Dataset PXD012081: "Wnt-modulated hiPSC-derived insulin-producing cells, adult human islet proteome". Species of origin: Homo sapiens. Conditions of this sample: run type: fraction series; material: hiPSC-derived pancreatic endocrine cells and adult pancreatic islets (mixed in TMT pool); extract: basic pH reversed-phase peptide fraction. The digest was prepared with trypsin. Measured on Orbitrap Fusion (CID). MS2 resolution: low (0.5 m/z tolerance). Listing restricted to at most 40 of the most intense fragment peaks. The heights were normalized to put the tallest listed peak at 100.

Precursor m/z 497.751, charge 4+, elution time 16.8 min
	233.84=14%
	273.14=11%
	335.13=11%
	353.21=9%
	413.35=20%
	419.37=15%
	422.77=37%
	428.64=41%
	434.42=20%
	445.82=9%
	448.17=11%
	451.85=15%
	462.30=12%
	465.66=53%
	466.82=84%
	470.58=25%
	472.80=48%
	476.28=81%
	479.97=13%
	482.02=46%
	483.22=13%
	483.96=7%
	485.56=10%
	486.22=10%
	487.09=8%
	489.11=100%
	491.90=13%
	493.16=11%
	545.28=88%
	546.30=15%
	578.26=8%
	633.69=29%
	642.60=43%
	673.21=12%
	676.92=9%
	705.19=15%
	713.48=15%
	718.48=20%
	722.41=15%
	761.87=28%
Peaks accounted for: 335.13 = y2 +C(cam)R | 448.17 = y3 +I | 545.28 = y4 +P | 705.19 = y5 +C(cam) | 353.21 = y5(2+) | 718.48 = y11(2+) | 233.84 = b2(2+) +(tmt)-VH | 578.26 = b8(2+) | 642.60 = b9(2+) +Q | 428.64 = b9(3+) | 722.41 = b10(2+) +C(cam) | 482.02 = b10(3+) | 713.48 = b10-H2O(2+) | 761.87 = y12(2+) or b11-H2O(2+) | 546.30 = y4 iso1
Candidates, best first:
* (tmt)-VHSGERPYQC(cam)PIC(cam)R 99%
Modified residues: a TMT 6/10/11-plex tag on the N-terminus, carbamidomethylation on C10 and carbamidomethylation on C13; Elemental formula: C81[13C]4H135N26[15N]O24S2; Share of listed intensity explained: 36%; Source protein: Zinc finger protein 524 (ZNF524, Q96C55); Species: Homo sapiens; Order not fixed by the main ion series: V1-H2, G4-Y8, C13-R14